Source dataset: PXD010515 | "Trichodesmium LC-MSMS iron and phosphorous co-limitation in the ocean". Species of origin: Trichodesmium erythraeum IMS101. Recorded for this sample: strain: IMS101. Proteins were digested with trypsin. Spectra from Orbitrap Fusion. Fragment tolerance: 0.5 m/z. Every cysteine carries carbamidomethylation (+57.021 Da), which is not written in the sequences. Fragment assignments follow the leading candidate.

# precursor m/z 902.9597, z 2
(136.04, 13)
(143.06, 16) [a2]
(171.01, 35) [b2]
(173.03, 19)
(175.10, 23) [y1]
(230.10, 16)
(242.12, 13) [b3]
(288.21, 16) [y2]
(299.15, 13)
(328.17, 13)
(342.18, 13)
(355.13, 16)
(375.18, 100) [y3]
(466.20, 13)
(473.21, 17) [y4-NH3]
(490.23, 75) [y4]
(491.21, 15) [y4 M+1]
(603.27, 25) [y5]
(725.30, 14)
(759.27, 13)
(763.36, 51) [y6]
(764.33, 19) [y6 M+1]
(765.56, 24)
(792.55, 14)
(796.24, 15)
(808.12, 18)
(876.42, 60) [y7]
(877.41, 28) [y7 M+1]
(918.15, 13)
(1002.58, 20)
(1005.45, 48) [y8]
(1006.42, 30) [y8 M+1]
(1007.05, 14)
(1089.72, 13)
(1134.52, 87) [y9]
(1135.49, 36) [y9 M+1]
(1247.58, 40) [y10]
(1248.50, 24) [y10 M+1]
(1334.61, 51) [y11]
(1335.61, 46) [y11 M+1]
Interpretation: AVATQSLEELCIN[+0.9840]SIR
Probability: 99%
Mods: deamidation on N13
Chemical formula: C75H129N21O28S
Organism: Trichodesmium erythraeum
Residues whose order the peaks leave open: A1-V2, T4-Q5